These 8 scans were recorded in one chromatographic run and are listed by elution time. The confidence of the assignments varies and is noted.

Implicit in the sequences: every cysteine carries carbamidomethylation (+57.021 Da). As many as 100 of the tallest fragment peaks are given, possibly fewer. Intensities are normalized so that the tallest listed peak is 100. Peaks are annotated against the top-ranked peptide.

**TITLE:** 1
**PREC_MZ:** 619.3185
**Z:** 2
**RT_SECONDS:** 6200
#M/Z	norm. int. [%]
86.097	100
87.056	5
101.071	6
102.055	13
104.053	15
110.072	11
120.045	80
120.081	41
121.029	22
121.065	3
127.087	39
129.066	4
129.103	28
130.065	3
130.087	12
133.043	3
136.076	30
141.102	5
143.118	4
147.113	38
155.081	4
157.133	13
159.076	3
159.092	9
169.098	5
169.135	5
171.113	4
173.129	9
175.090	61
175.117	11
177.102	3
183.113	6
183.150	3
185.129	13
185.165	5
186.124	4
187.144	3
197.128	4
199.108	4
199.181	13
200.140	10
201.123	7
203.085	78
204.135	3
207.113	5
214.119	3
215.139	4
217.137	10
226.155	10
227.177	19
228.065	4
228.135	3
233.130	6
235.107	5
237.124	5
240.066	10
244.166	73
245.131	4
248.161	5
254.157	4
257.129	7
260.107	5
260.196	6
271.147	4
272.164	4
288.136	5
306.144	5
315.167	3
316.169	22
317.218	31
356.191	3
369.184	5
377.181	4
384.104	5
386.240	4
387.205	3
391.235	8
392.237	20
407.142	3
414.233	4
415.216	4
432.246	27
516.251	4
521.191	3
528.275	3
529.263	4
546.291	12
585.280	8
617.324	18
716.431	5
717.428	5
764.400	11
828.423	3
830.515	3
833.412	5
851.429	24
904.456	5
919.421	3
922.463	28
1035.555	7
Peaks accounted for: 147.113 (y1 +K) | 260.196 (y2 +L) | 317.218 (y3 +G) | 432.246 (y4 +N(deam)) | 546.291 (y5 +N) | 617.324 (y6 +A) | 764.400 (y7 +F) | 851.429 (y8 +S) | 922.463 (y9 +A) | 1035.555 (y10 +I) | 203.085 (b2 +AM) | 316.169 (b3 +I) | 387.205 (b4 +A) | 129.103 (y1-18) | 130.087 (y1-17) | 414.233 (y4-18) | 415.216 (y4-17) | 529.263 (y5-17) | 833.412 (y8-18) | 904.456 (y9-18) | 175.090 (a2) | 143.118 (int GL-28) | 157.133 (int IA-28) | 159.076 (int AS) | 171.113 (int GL) | 185.129 (int IA) | 207.113 (int SF-28) | 217.137 (int MI-28) | 235.107 (int SF) | 245.131 (int MI) | 288.136 (int ASF-18) | 306.144 (int ASF) | 377.181 (int ASFA) | 86.097 (immonium L/I) | 87.056 (immonium N) | 104.053 (immonium M) | 120.081 (immonium F)
First choice: AMIASFANN(deam)GLK (0.99)

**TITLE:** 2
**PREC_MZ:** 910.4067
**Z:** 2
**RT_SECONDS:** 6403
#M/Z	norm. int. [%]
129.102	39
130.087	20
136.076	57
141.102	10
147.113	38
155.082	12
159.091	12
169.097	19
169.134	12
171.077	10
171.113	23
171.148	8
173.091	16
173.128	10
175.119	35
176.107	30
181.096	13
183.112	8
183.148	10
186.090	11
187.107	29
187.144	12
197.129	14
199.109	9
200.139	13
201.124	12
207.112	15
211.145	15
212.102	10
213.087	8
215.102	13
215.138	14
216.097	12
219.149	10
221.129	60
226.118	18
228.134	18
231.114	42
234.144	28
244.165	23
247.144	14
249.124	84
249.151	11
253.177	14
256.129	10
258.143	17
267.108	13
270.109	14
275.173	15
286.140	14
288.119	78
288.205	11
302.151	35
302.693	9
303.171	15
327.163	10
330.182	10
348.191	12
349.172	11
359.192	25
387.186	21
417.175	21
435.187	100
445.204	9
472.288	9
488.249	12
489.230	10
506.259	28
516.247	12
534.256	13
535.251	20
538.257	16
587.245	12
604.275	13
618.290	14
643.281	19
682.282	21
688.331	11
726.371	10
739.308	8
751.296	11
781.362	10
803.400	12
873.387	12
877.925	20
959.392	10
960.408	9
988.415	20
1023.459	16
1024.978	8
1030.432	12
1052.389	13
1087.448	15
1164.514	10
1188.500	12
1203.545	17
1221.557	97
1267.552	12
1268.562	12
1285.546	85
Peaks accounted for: 147.113 (y1 +K) | 234.144 (y2 +S) | 349.172 (y3 +D) | 535.251 (y4 +W) | 682.282 (y5 +M(ox)) | 959.392 (y7 +NY) | 1030.432 (y8 +A) | 1087.448 (y9 +G) | 1188.500 (y10 +T) | 1285.546 (y11 +P) | 643.281 (y11^2+) | 249.124 (b2 +FT) | 435.187 (b4 +AD) | 534.256 (b5 +V) | 129.102 (y1-18) | 130.087 (y1-17) | 618.290 (y5-64) | 1023.459 (y9-64) | 1221.557 (y11-64) | 231.114 (b2-18) | 302.151 (b3-18) | 417.175 (b4-18) | 516.247 (b5-18) | 221.129 (a2) | 506.259 (a5) | 256.129 (int PTG) | 270.109 (int TAD-18) | 286.140 (int ADV) | 288.119 (int TAD) | 387.186 (int TADV) | 604.275 (int PTGANY) | 136.076 (immonium Y) | 159.091 (immonium W)
First choice: FTADVPTGANYM(ox)WDSK as its M+1 isotope (0.99)

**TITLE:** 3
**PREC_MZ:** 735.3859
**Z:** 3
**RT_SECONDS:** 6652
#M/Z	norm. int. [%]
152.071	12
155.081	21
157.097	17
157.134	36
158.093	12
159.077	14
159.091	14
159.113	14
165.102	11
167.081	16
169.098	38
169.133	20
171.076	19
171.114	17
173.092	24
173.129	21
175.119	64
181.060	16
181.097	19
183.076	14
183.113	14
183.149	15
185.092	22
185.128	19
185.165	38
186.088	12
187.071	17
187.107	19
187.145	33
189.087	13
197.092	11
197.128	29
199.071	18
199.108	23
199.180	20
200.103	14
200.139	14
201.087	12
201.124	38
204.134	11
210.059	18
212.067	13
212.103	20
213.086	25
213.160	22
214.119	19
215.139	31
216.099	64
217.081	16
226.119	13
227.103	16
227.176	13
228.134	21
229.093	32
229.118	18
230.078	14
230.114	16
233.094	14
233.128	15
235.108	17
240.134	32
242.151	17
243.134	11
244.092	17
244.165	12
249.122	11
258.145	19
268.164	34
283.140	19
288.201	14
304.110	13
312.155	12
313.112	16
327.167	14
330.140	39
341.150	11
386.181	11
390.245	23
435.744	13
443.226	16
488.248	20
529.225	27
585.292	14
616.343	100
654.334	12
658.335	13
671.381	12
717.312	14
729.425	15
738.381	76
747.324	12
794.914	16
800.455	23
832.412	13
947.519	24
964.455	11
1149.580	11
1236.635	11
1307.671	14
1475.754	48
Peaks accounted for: 390.245 (y3 +SRK) | 616.343 (y5 +PE) | 729.425 (y6 +L) | 800.455 (y7 +A) | 947.519 (y8 +F) | 1149.580 (y10 +SD) | 1236.635 (y11 +S) | 1307.671 (y12 +A) | 654.334 (y12^2+) | 1475.754 (y14 +PA) | 738.381 (y14^2+) | 794.914 (y15^2+ +I) | 173.092 (b2 +AT) | 155.081 (b2-18) | 268.164 (b3-18) | 212.103 (int AAS-18) | 230.114 (int AAS) | 240.134 (int PAA) | 327.167 (int PAAS) | 330.140 (int TNN) | 443.226 (int ITNN) | 529.225 (int PAASSD)
First choice: ATITNNIPAASSDFALPESRK as its M+1 isotope (0.98)

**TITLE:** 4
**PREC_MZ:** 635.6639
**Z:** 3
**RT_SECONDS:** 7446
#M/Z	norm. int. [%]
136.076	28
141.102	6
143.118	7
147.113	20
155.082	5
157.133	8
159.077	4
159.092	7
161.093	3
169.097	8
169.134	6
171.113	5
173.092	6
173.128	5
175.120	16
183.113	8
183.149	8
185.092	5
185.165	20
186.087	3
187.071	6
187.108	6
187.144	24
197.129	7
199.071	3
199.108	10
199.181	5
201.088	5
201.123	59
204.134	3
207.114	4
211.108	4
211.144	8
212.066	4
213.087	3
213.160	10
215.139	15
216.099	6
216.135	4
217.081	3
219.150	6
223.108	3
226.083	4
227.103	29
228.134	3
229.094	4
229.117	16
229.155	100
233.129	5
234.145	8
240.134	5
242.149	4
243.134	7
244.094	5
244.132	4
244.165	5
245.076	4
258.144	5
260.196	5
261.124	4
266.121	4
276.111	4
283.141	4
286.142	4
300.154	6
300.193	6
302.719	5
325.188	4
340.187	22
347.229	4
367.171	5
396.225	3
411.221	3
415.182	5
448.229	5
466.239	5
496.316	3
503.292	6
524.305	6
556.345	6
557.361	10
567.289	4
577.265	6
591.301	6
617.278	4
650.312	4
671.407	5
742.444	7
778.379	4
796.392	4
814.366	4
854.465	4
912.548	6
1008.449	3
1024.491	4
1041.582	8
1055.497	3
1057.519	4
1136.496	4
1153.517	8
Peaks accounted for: 229.155 (y2 +PL) | 300.193 (y3 +A) | 266.121 (b3 +GAH) | 367.171 (b4 +T) | 466.239 (b5 +V) | 567.289 (b6 +T) | 796.392 (b8 +TQ) | 1024.491 (b10 +NN) | 1153.517 (b11 +E) | 577.265 (b11^2+) | 211.144 (y2-18) | 448.229 (b5-18) | 778.379 (b8-18) | 1136.496 (b11-17) | 617.278 (b12-17^2+) | 340.187 (int PEL) | 524.305 (int PELLA)
First choice: GAHTVTTQNNEPELLAPL (0.99)

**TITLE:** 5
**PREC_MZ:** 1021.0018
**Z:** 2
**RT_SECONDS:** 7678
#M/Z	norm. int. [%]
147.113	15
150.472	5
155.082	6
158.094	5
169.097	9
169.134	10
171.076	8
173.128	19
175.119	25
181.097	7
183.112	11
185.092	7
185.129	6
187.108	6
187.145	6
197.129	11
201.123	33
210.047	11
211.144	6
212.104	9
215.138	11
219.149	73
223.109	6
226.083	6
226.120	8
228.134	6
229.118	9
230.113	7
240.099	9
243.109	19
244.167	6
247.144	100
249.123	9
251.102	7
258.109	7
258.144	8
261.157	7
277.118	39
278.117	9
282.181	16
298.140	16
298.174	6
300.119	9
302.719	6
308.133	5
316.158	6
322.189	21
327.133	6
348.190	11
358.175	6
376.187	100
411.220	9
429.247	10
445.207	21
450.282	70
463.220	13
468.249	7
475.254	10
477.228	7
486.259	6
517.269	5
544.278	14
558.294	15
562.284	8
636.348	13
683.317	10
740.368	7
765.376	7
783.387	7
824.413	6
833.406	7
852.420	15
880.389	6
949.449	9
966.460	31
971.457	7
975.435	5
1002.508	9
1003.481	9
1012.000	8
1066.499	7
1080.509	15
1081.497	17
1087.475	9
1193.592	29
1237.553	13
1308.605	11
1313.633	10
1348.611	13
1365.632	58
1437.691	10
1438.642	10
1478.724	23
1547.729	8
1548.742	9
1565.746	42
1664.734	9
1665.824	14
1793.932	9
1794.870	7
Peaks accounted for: 147.113 (y1 +K) | 450.282 (y3 +FR) | 636.348 (y5 +AD) | 765.376 (y6 +E) | 852.420 (y7 +S) | 966.460 (y8 +N) | 1080.509 (y9 +N) | 1193.592 (y10 +L) | 1308.605 (y11 +D) | 1365.632 (y12 +G) | 683.317 (y12^2+) | 1478.724 (y13 +L) | 1565.746 (y14 +S) | 783.387 (y14^2+) | 247.144 (b2 +VF) | 376.187 (b3 +E) | 475.254 (b4 +V) | 562.284 (b5 +S) | 949.449 (y8-17) | 1348.611 (y12-17) | 1547.729 (y14-18) | 1548.742 (y14-17) | 824.413 (y15-17^2+) | 358.175 (b3-18) | 544.278 (b5-18) | 219.149 (a2) | 348.190 (a3) | 1012.000 (precursor-17^2+) | 169.097 (int VS-18) | 173.128 (int SL-28) | 183.112 (int SL-18) | 187.108 (int VS) | 201.123 (int SL) | 228.134 (int LN) | 229.118 (int EV) | 249.123 (int FE-28) | 258.144 (int SLG) | 277.118 (int FE) | 463.220 (int FEVS)
First choice: VFEVSLGDLNNSEADFRK as its M+1 isotope (0.80)

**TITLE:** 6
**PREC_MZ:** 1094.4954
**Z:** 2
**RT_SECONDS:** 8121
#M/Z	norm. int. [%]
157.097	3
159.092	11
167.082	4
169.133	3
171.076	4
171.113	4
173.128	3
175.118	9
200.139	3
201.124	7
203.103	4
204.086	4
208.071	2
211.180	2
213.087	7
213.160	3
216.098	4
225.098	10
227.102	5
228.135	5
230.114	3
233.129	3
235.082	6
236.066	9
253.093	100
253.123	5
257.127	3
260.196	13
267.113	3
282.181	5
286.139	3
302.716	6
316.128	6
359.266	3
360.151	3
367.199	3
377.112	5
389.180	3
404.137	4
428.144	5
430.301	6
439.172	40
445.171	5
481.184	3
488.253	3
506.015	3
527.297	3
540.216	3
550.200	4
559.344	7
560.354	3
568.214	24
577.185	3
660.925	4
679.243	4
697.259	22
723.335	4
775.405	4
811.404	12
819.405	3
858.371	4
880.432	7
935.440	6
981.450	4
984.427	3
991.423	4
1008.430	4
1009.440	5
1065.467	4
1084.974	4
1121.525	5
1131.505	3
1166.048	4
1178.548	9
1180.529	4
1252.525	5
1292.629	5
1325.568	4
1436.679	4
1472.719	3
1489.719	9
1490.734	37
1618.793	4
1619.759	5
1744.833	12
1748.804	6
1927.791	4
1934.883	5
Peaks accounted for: 260.196 (y2 +LK) | 359.266 (y3 +V) | 430.301 (y4 +A) | 559.344 (y5 +E) | 775.405 (y7 +TD) | 935.440 (y8 +C) | 1121.525 (y9 +W) | 1178.548 (y10 +G) | 1489.719 (y13 +PTL) | 1618.793 (y14 +E) | 253.093 (b2 +DH) | 439.172 (b3 +W) | 568.214 (b4 +E) | 697.259 (b5 +E) | 1008.430 (b8 +PTL) | 1065.467 (b9 +G) | 1472.719 (y13-17) | 235.082 (b2-18) | 550.200 (b4-18) | 679.243 (b5-18) | 225.098 (a2) | 540.216 (a4) | 1084.974 (precursor-17^2+) | 171.113 (int LG) | 213.160 (int VL) | 227.102 (int EP) | 316.128 (int WE) | 377.112 (int CTD) | 404.137 (int GWC) | 445.171 (int WEE) | 159.092 (immonium W) | 1009.440 (b8 isotope) | 1490.734 (y13 isotope)
First choice: DHWEEPTLGWCTDEAVLK as its M+2 isotope (0.90)

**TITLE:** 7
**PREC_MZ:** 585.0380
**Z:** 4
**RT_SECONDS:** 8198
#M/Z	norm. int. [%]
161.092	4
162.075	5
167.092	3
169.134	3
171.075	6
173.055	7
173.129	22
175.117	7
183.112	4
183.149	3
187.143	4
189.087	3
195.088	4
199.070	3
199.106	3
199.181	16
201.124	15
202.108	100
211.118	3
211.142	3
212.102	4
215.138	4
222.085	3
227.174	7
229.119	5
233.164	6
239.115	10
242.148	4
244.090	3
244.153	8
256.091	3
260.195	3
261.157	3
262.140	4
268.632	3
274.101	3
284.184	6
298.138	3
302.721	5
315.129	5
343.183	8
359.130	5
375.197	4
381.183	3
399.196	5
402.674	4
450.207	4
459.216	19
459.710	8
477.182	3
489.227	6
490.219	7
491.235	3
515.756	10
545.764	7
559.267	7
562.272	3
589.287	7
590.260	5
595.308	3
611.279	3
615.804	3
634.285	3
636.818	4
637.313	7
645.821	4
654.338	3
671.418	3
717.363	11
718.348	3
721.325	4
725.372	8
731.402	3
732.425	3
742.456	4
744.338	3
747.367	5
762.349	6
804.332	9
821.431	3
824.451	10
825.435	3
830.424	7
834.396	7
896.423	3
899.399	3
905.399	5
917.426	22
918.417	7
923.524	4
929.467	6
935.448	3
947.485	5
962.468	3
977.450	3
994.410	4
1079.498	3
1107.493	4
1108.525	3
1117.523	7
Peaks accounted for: 399.196 (y4) | 268.632 (y5^2+ +H) | 804.332 (y8 +N(-nh3)GN) | 402.674 (y8^2+) | 917.426 (y9 +I) | 459.216 (y9^2+) | 515.756 (y10^2+ +I) | 1117.523 (y11 +S) | 559.267 (y11^2+) | 615.804 (y12^2+ +L) | 173.055 (b2 +GD) | 274.101 (b3 +T) | 994.410 (b10) | 1107.493 (b11 +L) | 381.183 (y4-18) | 899.399 (y9-18) | 450.207 (y9-18^2+) | 256.091 (b3-18) | 1079.498 (a11)
First choice: GDTSGAYRDALLSIIN(-nh3)GNHATAH (0.20); GDTSGAYRDALLSIINGN(-nh3)HATAH (0.20)

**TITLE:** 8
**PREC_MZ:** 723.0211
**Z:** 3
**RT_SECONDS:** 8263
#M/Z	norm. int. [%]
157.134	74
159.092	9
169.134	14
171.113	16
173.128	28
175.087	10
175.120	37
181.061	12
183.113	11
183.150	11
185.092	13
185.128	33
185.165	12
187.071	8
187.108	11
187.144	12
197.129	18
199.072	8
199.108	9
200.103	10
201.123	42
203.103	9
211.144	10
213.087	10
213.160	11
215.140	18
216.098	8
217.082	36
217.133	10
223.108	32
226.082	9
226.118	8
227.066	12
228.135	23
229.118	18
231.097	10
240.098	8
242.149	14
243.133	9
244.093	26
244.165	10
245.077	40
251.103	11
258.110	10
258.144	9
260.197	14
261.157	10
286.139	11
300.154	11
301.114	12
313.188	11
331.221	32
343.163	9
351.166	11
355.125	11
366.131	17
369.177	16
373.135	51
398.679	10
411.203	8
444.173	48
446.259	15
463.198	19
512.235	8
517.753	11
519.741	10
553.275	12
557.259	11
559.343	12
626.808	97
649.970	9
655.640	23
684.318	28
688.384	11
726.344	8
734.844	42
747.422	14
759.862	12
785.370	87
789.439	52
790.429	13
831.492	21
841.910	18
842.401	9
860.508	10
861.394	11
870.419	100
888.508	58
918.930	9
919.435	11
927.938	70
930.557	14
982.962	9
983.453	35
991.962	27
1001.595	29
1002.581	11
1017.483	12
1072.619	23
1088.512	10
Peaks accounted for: 175.120 (y1 +R) | 331.221 (y2 +R) | 517.753 (y9^2+) | 553.275 (y10^2+ +A) | 626.808 (y11^2+ +F) | 684.318 (y12^2+ +D) | 734.844 (y13^2+ +T) | 785.370 (y14^2+ +T) | 841.910 (y15^2+ +L) | 870.419 (y16^2+ +G) | 927.938 (y17^2+ +D) | 991.962 (y18^2+ +Q) | 185.128 (b2 +AL) | 313.188 (b3 +Q) | 726.344 (y6-17) | 1017.483 (y9-17) | 1088.512 (y10-17) | 918.930 (y17-18^2+) | 919.435 (y17-17^2+) | 982.962 (y18-18^2+) | 983.453 (y18-17^2+) | 157.134 (a2) | 216.098 (int ASG) | 286.139 (int DGL) | 301.114 (int QDG)
First choice: ALQDGLTTDFASGFISN(-nh3)DRR (0.70)

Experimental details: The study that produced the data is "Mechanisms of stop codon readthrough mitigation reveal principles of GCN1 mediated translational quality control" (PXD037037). Species in the dataset: Caenorhabditis elegans and Homo sapiens. Peptides were produced with trypsin as the protease. The measurements used Q Exactive HF as the mass spectrometer and HCD for fragmentation.